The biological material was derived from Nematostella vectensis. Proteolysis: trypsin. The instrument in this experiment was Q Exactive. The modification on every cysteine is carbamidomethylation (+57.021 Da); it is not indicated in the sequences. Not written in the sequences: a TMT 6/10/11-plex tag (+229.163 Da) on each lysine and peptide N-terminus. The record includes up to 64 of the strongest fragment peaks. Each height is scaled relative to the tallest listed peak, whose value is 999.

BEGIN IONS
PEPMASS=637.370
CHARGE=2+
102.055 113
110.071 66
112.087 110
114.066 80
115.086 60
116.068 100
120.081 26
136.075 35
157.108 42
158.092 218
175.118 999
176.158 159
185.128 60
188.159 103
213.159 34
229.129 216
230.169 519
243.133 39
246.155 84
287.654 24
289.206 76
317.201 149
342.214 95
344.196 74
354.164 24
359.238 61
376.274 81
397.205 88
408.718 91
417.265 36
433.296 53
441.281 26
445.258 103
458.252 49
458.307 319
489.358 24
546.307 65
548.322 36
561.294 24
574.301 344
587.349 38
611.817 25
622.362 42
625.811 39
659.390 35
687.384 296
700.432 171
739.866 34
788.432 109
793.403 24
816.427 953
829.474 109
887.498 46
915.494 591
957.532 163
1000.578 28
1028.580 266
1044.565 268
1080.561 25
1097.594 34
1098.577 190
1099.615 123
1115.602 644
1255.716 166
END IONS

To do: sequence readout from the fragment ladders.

The 2+ precursor ion, m/z 637.370, has neutral mass 1272.725 Da.

y-ion series, C-terminus onward, starting at 19.018 (water plus a proton):
y1 175.118: +156.100 = R
y2 246.155: +71.037 = A
y3 359.238: +113.083 = L/I
y4 458.307: +99.069 = V
y5 587.349: +129.042 = E
y6 700.432: +113.083 = L/I
y7 829.474: +129.042 = E
y8 957.532: +128.058 = Q
Going from the last y ion to the whole peptide (MH+): 316.20 = S with the terminal +229.16

From a start of one proton (1.007), the b ions read from the N-terminal end:
b1 317.201: +316.194 = S with the terminal +229.16
b2 445.258: +128.057 = Q
b3 574.301: +129.043 = E
b4 687.384: +113.083 = L/I
b5 816.427: +129.043 = E
b6 915.494: +99.067 = V
b7 1028.580: +113.086 = L/I
b8 1099.615: +71.035 = A
Final b -> MH+ less water: 156.11 = R

Matched to SQELEVLAR, 1272.724 Da calc. Telling L from I takes more than these masses.

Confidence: secure
Assignments: 175.118 is y1 | 816.427 is b5 | 915.494 is b6 | 230.169 is tag ion | 574.301 is b3 | 458.307 is y4 | 687.384 is b4 | 1028.580 is b7 | 158.092 is y1-NH3 | 229.129 is y2-NH3 | 700.432 is y6 | 957.532 is y8 | 317.201 is b1 | 1099.615 is b8 | 102.055 is immonium E | 112.087 is immonium R-NH3 | 788.432 is a5 | 829.474 is y7 | 445.258 is b2 | 342.214 is y3-NH3 | 246.155 is y2 | 289.206 is a1 | 546.307 is a3 | 359.238 is y3 | 185.128 is internal LA | 887.498 is a6 | 157.108 is y1-H2O | 243.133 is internal EL | 587.349 is y5 | 417.265 is a2 | 659.390 is a4 | 213.159 is internal VL | 1000.578 is a7 | 441.281 is y4-NH3